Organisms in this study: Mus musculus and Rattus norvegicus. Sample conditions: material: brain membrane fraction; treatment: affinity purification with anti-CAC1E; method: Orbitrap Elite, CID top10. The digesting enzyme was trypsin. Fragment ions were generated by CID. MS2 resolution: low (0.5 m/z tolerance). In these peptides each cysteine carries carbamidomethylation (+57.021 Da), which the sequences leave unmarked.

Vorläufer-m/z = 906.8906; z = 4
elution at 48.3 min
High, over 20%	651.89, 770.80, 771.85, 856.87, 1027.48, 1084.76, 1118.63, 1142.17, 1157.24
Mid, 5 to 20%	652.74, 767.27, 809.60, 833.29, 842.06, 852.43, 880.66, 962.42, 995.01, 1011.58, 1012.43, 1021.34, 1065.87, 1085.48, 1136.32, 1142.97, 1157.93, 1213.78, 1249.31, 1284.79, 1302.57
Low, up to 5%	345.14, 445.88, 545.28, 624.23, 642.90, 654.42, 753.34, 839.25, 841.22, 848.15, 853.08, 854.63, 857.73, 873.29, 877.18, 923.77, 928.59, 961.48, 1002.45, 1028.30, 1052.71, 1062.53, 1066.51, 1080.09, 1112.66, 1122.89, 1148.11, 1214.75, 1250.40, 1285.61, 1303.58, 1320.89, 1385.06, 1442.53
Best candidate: TVATGDPVDEAAALPGHPQDTYDPEADHECCER picked at isotope +1 - 75%; or TVATGDPVDEAAALPGHPQ[+0.9840]DTYDPEADHECCER - 10%
Protein: Potassium voltage-gated channel subfamily A member 2 (Kcna2, P63141)
Species: Mus musculus
Peaks accounted for (top candidate): y27 3+ = 1027.48; y22 3+ = 856.87; y31 3+ = 1142.17; y29 3+ = 1084.76; y19 2+ = 1157.24; y10 2+ = 651.89; y30 3+ = 1118.63; y19 3+ = 771.85; y21 3+ = 833.29; y16 2+ = 1011.58; y23 3+ = 880.66; y28 3+ = 1065.87; y20 3+ = 809.60; y20 2+ = 1213.78; y10 = 1302.57; y21 2+ = 1249.31; y22 2+ = 1284.79; b6 = 545.28; y10 13C = 1303.58; y5 = 753.34; y6-NH3 = 873.29; y17 2+ = 1080.09